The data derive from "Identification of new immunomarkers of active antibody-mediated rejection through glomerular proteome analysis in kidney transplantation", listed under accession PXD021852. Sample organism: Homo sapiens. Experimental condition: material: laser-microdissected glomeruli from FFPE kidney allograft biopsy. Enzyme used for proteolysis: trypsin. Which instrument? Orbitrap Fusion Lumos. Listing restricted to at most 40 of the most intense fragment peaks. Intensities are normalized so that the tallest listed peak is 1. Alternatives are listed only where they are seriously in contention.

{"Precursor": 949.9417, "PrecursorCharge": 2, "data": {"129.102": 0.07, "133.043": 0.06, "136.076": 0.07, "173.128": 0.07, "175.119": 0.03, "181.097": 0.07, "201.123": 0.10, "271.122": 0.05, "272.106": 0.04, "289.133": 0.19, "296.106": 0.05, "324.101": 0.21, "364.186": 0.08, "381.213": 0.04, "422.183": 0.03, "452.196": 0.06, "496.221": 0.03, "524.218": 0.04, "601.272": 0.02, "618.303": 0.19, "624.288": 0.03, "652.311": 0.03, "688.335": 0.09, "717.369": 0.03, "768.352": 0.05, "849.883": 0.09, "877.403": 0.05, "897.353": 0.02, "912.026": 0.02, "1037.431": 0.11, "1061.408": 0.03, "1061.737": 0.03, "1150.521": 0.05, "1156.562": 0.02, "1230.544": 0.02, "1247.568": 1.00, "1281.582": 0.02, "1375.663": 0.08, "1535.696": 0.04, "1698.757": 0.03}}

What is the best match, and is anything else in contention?
TVYC[+57.0215]KPIC[+57.0215]C[+57.0215]VPVC[+57.0215]SR - 99%

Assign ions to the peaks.
133.043 (imm. C(cam)), 136.076 (imm. Y), 173.128 (a2), 175.119 (y1), 201.123 (b2), 289.133 (int C[+57.0215]K), 296.106 (int YC[+57.0215]-CO), 324.101 (int YC[+57.0215]), 364.186 (b3), 422.183 (y3), 452.196 (int YC[+57.0215]K), 496.221 (a4), 524.218 (b4), 601.272 (y5-NH3), 618.303 (y5), 624.288 (y10 2+), 652.311 (b5), 688.335 (y11 2+), 717.369 (y6), 768.352 (y12 2+), 849.883 (y13 2+), 877.403 (y7), 1037.431 (y8), 1150.521 (y9), 1230.544 (y10-NH3), 1247.568 (y10), 1281.582 (b10), 1375.663 (y11), 1535.696 (y12), 1698.757 (y13)

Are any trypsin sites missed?
Zero missed sites.

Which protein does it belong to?
Keratin-associated protein 10-11 (KRTAP10-11, P60412), residues 196 to 210.